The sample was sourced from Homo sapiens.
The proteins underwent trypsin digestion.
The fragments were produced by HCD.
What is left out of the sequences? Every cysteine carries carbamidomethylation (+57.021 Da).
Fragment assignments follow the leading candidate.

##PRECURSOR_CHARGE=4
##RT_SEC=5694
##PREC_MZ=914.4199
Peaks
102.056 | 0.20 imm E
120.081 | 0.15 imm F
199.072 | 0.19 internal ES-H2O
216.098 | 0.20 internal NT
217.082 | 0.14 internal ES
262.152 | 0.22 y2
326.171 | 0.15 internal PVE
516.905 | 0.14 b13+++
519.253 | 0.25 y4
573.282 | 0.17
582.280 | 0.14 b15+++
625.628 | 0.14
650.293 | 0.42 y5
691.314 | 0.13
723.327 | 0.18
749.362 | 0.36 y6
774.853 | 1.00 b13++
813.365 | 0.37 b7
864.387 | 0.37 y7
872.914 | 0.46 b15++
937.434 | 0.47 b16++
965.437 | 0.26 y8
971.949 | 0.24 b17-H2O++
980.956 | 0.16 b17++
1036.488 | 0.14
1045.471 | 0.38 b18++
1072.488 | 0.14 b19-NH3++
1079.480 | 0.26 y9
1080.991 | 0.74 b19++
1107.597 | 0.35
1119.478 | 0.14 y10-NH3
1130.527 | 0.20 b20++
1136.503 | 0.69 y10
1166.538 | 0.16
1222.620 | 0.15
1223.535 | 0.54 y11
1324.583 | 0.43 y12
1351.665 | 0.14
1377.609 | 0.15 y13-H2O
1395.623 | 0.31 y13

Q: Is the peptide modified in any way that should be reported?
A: No, none.

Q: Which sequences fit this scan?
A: FQQHSANPPHEFQPVESEAVATSGNTDVMQESR
Reliability: 0.99
Could also be: none found

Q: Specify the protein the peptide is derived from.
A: Microtubule-actin cross-linking factor 1, isoforms 6/7 (MACF1, O94854), residues 221 to 253.